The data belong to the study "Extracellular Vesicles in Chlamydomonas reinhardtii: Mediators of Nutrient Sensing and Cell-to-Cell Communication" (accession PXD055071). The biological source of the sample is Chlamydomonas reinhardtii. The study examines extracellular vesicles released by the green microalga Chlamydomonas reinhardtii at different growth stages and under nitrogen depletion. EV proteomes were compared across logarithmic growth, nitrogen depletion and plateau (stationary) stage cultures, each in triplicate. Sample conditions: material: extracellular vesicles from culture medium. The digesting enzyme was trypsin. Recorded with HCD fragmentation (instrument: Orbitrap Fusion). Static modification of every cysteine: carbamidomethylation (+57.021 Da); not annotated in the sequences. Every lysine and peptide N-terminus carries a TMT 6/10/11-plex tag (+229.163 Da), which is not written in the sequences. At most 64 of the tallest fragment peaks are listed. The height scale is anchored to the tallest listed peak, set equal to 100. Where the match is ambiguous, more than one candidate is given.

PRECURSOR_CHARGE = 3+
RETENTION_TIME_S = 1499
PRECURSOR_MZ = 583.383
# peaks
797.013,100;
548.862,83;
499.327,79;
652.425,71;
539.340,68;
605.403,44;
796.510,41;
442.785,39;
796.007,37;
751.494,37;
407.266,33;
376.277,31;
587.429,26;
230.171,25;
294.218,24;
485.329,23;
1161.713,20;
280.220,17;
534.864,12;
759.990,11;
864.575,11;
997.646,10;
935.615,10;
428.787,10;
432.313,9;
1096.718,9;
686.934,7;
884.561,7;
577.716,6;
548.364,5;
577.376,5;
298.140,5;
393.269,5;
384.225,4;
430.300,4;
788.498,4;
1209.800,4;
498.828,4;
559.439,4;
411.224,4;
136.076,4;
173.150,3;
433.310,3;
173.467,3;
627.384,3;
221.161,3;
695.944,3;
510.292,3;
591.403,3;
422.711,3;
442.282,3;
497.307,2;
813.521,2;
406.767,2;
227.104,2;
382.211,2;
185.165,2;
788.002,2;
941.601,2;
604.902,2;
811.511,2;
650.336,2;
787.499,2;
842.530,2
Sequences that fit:
#1 KPEALVLYK	99%
Modifications: only the fixed ones
Formula: C75[13C]12H145N14[15N]3O19
Intensity explained: 66%
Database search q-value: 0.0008
Marked peaks: y1 376.277 | y2 539.340 | y3 652.425 | y4 751.494 | y5 864.575 | y6 935.615 | y8 1161.713 | b1 587.429 | b1^2 294.218 | b3 813.521 | b3^2 407.266 | b4 884.561 | b4^2 442.785 | b5 997.646 | b5^2 499.327 | b6 1096.718 | b6^2 548.862 | b7 1209.800 | b7^2 605.403 | b8^2 686.934 | a1 559.439 | precursor-H2O^3 577.376 | int PE 227.104 | int PEA 298.140 | int PEAL 411.224 | int PEALV 510.292 | Y immonium 136.076 | tag ion 230.171 | precursor-H2O^3 isotope 577.716